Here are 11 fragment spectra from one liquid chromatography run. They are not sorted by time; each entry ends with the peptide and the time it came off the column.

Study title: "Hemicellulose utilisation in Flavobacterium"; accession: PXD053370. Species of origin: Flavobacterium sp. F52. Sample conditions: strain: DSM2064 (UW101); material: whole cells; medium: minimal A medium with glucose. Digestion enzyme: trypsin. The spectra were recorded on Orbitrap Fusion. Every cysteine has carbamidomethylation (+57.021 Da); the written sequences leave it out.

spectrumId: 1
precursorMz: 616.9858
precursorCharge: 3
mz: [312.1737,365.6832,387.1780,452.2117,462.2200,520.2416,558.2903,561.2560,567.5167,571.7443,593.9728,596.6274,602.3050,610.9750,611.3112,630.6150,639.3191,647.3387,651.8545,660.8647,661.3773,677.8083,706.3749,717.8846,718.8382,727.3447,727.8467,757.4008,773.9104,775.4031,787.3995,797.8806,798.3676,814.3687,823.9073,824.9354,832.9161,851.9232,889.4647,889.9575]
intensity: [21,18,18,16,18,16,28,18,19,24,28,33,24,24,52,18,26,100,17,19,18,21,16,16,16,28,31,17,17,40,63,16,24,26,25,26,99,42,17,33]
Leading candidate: ALDNDREIFTRLEEK
ID confidence: 99%
Fragment assignments: y(13)^2+ 832.9161 | b(13)^2+ 787.3995 | p-NH3^3+ 611.3112 | b(14)^2+ 851.9232 | y(12)^2+ 775.4031 | b(7) 814.3687 | y(13)-H2O^2+ 823.9073 | y(10)^2+ 660.8647 | y(10)-H2O^2+ 651.8545 | y(14)^2+ 889.4647
Recorded at 28.9 min

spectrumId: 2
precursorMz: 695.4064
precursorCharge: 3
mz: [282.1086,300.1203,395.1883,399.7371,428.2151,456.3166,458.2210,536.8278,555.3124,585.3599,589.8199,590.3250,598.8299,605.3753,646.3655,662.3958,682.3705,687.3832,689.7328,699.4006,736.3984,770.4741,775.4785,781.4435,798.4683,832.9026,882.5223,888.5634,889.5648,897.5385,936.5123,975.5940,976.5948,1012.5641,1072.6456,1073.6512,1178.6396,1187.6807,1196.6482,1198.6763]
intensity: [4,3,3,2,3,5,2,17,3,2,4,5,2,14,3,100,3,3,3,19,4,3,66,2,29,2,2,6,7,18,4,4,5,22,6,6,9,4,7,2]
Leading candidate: KITIENVVDPSIIGGFILR
ID confidence: 99%
Fragment assignments: y(6) 662.3958 | y(7) 775.4785 | b(7) 798.4683 | b(9) 1012.5641 | b(6) 699.4006 | b(8) 897.5385 | y(10)^2+ 536.8278 | y(5) 605.3753 | b(11)-H2O 1178.6396 | y(8) M+1 889.5648 | b(11) 1196.6482 | y(8) 888.5634 | y(10) M+1 1073.6512 | y(10) 1072.6456 | y(9) M+1 976.5948 | b(11)-H2O^2+ M+1 590.3250 | b(4) 456.3166 | y(9) 975.5940 | b(11)-H2O^2+ 589.8199 | int(DPS-H2O) 282.1086 | y(11) 1187.6807 | int(DPS) 300.1203 | a(7) 770.4741 | b(10)^2+ 555.3124 | b(6)-NH3 682.3705 | int(NVVD) 428.2151 | b(12)-H2O^2+ 646.3655 | p-NH3^3+ 689.7328 | int(TIEN) 458.2210 | b(5) 585.3599 | b(7)^2+ 399.7371 | b(11)^2+ 598.8299 | b(7)-NH3 781.4435
Recorded at 43.8 min

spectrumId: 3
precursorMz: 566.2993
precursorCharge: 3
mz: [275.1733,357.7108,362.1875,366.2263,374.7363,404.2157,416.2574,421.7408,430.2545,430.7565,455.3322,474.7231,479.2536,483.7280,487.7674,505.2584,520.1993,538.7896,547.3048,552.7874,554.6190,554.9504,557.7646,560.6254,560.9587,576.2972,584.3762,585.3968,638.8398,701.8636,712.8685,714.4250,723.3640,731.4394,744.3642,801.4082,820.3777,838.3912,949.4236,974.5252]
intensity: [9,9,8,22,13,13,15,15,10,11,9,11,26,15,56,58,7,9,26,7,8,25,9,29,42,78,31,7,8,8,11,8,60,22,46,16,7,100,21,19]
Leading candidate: KKVVEFQDFATEQK
ID confidence: 99%
Fragment assignments: y(7) 838.3912 | y(5) 576.2972 | y(6) 723.3640 | y(4) 505.2584 | b(8)^2+ 487.7674 | p-NH3^3+ M+1 560.9587 | b(5) 584.3762 | p-NH3^3+ 560.6254 | b(8)-NH3^2+ 479.2536 | b(6) 731.4394 | b(6)^2+ 366.2263 | y(8)-NH3 949.4236 | b(8) 974.5252 | y(8)^2+ 483.7280 | b(7)-NH3^2+ 421.7408 | y(3) 404.2157 | b(7)^2+ M+1 430.7565 | y(8)-H2O^2+ 474.7231 | b(7)^2+ 430.2545 | b(4) 455.3322 | y(2) 275.1733 | b(6)-NH3^2+ 357.7108 | y(6)^2+ 362.1875 | b(6)-NH3 714.4250 | b(11)-NH3^2+ 638.8398 | b(9)-NH3^2+ 552.7874 | int(EFQD) 520.1993 | y(7)-H2O 820.3777
Recorded at 21.8 min

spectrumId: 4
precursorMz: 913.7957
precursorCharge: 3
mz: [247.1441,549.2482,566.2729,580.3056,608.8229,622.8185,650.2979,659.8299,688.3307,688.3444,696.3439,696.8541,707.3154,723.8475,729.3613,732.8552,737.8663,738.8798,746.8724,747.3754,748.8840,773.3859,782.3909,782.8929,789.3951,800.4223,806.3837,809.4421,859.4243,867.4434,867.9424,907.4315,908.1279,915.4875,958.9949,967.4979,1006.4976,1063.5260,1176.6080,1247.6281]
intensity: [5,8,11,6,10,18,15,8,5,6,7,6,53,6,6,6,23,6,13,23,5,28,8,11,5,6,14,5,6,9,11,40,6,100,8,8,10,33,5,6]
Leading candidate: VFENEEIRNIFTALGVTVGTAEDSK
ID confidence: 99%
Fragment assignments: y(7) 707.3154 | y(9) 907.4315 | y(11) 1063.5260 | b(13)-H2O^2+ 773.3859 | b(12)^2+ M+1 747.3754 | b(12)-H2O^2+ 737.8663 | b(10)^2+ 622.8185 | y(6) 650.2979 | y(8) 806.3837 | b(12)^2+ 746.8724 | b(15)^2+ M+1 867.9424 | b(13)^2+ M+1 782.8929 | b(9)^2+ 566.2729 | y(10) 1006.4976 | b(15)^2+ 867.4434 | b(13)^2+ 782.3909 | b(17)^2+ 967.4979 | b(17)-NH3^2+ 958.9949 | y(5) 549.2482 | b(11)^2+ 696.3439 | p-NH3^3+ 908.1279 | y(13) 1247.6281 | b(2) 247.1441 | y(12) 1176.6080
Recorded at 45.1 min

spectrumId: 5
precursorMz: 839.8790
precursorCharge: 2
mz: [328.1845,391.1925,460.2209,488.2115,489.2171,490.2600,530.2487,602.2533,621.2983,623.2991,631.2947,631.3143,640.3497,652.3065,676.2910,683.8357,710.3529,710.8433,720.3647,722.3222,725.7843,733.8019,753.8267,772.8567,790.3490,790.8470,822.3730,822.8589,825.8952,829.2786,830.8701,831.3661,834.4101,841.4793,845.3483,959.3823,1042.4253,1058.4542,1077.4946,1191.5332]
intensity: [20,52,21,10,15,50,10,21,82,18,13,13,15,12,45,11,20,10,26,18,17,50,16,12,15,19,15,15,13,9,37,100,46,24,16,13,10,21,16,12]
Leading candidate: VLDCNNENVMVTDR
ID confidence: 99%
Fragment assignments: p-NH3^2+ 831.3661 | y(5) 621.2983 | y(3) 391.1925 | y(12)^2+ 733.8019 | y(4) 490.2600 | y(7) 834.4101 | y(11)^2+ 676.2910 | p-H2O^2+ 830.8701 | y(6) 720.3647 | a(4) 460.2209 | b(5) 602.2533 | b(9) 1058.4542 | b(3) 328.1845 | y(13)^2+ M+1 790.8470 | y(9) 1077.4946 | b(7) 845.3483 | y(13)^2+ 790.3490 | b(8) 959.3823 | y(10) 1191.5332 | b(4) 488.2115 | y(9)-H2O^2+ 530.2487
Recorded at 22.6 min

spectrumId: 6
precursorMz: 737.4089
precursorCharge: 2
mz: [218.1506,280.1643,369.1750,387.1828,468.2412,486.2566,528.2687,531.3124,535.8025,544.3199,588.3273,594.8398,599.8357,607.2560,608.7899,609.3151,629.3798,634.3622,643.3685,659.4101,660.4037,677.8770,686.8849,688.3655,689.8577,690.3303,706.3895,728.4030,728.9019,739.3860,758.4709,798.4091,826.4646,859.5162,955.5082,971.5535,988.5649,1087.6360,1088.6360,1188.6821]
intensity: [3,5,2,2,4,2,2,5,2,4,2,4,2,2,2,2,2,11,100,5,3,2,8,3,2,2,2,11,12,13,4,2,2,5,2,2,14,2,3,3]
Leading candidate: TSPTVETVKAEIAK
ID confidence: 99%
Fragment assignments: y(12)^2+ 643.3685 | y(9) 988.5649 | p-NH3^2+ 728.9019 | p-H2O^2+ 728.4030 | y(12)-H2O^2+ 634.3622 | y(13)^2+ 686.8849 | y(6) 659.4101 | y(5) 531.3124 | y(8) 859.5162 | b(5)-H2O 468.2412 | y(11)^2+ 594.8398 | y(7) 758.4709 | y(10)^2+ 544.3199 | y(11) 1188.6821 | y(10) M+1 1088.6360 | y(2) 218.1506 | b(4)-H2O 369.1750 | y(10) 1087.6360 | b(4) 387.1828 | b(5) 486.2566 | y(9)-NH3 971.5535 | int(PTVET) 528.2687 | y(13)-H2O^2+ 677.8770 | y(10)-NH3^2+ 535.8025
Recorded at 23.5 min

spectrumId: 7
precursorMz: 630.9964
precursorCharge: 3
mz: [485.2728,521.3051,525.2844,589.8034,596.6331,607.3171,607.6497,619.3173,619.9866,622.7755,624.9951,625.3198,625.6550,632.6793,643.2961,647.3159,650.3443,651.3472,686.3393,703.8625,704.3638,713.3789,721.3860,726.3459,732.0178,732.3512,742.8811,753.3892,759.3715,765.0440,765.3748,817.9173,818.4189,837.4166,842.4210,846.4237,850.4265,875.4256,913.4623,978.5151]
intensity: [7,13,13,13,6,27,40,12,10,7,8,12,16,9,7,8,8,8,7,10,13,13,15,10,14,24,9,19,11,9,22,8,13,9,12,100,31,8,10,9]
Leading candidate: AKGEVIDEAKEAELFNK
ID confidence: 99%
Fragment assignments: y(15)^2+ 846.4237 | y(16)^3+ M+1 607.6497 | y(7) 850.4265 | y(16)^3+ 607.3171 | y(13)^2+ 753.3892 | p-NH3^3+ M+1 625.6550 | y(6) 721.3860 | b(7) 713.3789 | y(6)-NH3 704.3638 | y(10)^2+ 589.8034 | y(14)^2+ M+1 818.4189 | y(4) 521.3051 | y(9)^2+ 525.2844 | p-NH3^3+ 625.3198 | b(8) 842.4210 | b(9) 913.4623 | y(12)^2+ 703.8625 | y(15)-H2O^2+ 837.4166 | y(8) 978.5151 | p-H2O^3+ 624.9951 | y(11)^2+ 647.3159 | y(5) 650.3443 | y(14)^2+ 817.9173 | b(5) 485.2728
Recorded at 26.0 min

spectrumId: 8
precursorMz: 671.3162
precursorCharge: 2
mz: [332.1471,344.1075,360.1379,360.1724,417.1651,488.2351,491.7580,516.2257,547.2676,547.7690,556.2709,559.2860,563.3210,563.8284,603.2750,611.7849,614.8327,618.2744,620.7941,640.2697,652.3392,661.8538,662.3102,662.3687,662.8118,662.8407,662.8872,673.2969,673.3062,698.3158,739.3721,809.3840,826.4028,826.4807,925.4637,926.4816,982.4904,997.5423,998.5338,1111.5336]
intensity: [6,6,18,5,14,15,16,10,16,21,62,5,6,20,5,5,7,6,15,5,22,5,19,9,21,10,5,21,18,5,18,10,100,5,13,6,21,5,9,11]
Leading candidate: TEEGVSSGYREK
ID confidence: 99%
Fragment assignments: y(7) 826.4028 | y(10)^2+ 556.2709 | y(5) 652.3392 | p-NH3^2+ 662.8118 | y(9) 982.4904 | y(10)-H2O^2+ M+1 547.7690 | p-H2O^2+ 662.3102 | b(3) 360.1379 | y(6) 739.3721 | y(9)^2+ 491.7580 | y(10)-H2O^2+ 547.2676 | a(5) 488.2351 | y(11)^2+ 620.7941 | b(4) 417.1651 | y(8) 925.4637 | y(10) 1111.5336 | b(5) 516.2257 | y(7)-NH3 809.3840 | a(3) 332.1471 | y(11)-H2O^2+ 611.7849
Recorded at 11.2 min

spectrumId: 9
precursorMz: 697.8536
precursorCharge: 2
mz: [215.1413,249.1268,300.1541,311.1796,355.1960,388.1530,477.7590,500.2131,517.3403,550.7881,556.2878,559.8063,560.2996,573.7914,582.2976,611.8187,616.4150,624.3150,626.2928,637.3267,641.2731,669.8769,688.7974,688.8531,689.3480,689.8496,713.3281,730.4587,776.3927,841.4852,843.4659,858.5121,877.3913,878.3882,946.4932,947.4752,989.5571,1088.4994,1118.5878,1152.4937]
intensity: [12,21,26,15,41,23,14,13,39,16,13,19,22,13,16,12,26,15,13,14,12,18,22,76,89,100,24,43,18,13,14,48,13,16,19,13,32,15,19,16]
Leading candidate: EFEMQNVITRK
ID confidence: 99%
Fragment assignments: p-NH3^2+ M+1 689.8496 | p-NH3^2+ 689.3480 | p-H2O^2+ 688.8531 | y(7) 858.5121 | y(6) 730.4587 | y(4) 517.3403 | y(8) 989.5571 | y(5) 616.4150 | b(3)-H2O 388.1530 | a(2) 249.1268 | y(9) 1118.5878 | y(9)^2+ 559.8063 | y(9)-H2O^2+ 550.7881 | b(7) 878.3882 | y(7)-NH3 841.4852 | int(IT) 215.1413
Recorded at 26.6 min

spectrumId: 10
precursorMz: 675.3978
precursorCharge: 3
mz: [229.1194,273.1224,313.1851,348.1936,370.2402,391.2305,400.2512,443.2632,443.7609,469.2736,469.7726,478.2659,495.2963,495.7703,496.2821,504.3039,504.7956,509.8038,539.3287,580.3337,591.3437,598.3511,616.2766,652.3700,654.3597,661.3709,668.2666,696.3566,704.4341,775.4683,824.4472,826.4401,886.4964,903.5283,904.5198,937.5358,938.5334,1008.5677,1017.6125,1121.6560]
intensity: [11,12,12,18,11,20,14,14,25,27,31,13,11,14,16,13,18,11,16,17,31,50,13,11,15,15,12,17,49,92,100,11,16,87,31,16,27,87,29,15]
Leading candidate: KLASPTPEIAIQALSIFPK
ID confidence: 99%
Fragment assignments: b(8) 824.4472 | y(7) 775.4683 | y(8) 903.5283 | b(10) 1008.5677 | b(6) 598.3511 | y(6) 704.4341 | b(9)^2+ M+1 469.7726 | y(5) 591.3437 | b(9)^2+ 469.2736 | y(8)-NH3^2+ 443.7609 | y(3) 391.2305 | b(10)^2+ 504.7956 | b(6)-H2O 580.3337 | b(9) 937.5358 | b(10)-NH3^2+ 496.2821 | y(8)-NH3 886.4964 | b(11) 1121.6560 | y(8)-H2O^2+ 443.2632 | b(4) 400.2512 | int(AIQ) 313.1851 | b(13)-NH3^2+ 652.3700
Recorded at 43.0 min

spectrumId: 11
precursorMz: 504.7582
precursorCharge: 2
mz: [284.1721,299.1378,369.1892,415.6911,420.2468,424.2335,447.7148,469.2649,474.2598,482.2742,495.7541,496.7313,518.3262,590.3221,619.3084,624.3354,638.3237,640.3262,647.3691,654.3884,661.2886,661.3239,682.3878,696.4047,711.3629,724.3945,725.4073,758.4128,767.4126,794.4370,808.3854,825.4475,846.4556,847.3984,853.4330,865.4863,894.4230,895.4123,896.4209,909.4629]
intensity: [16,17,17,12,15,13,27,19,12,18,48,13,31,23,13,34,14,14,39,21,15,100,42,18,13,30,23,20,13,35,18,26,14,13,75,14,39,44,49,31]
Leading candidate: RPDLLEEH
ID confidence: 95%
Fragment assignments: b(7) 853.4330 | p-H2O^2+ 495.7541 | b(6) 724.3945 | a(6) 696.4047 | b(4) 482.2742 | b(3) 369.1892 | y(5) 640.3262
Recorded at 16.5 min